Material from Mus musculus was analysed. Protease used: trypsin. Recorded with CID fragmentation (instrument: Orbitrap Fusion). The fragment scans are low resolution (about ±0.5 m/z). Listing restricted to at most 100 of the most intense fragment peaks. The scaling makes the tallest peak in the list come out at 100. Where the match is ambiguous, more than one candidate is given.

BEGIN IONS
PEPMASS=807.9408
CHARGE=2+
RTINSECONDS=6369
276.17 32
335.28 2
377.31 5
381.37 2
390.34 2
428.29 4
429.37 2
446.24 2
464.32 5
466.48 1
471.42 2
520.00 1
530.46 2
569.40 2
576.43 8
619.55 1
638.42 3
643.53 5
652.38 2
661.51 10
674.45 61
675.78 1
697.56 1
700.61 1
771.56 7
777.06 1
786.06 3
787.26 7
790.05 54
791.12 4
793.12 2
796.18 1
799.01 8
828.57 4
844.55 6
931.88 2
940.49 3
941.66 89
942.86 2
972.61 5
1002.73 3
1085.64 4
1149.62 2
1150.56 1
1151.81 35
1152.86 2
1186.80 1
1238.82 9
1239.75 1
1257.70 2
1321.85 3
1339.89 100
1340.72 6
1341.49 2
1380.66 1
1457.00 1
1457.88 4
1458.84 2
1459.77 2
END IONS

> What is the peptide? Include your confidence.
[TMT6plex]-QATLGAGLPISTPC[Carbamidomethyl] [0.99]

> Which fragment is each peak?
b12 1339.89
b8 941.66
y6 674.45
b10 1151.81
y2 276.17
b11 1238.82
precursor-H2O^2 799.01
b6 771.56
b12 isotope 1340.72
y8 844.55
y3 377.31
y10 972.61
b4 643.53
y4 464.32
b7 828.57
y11 1085.64
b12-H2O 1321.85
b2 429.37
b3 530.46
y13 1257.70
b10 isotope 1152.86

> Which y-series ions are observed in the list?
y2, y3, y4, y6, y8, y10, y11 and y13.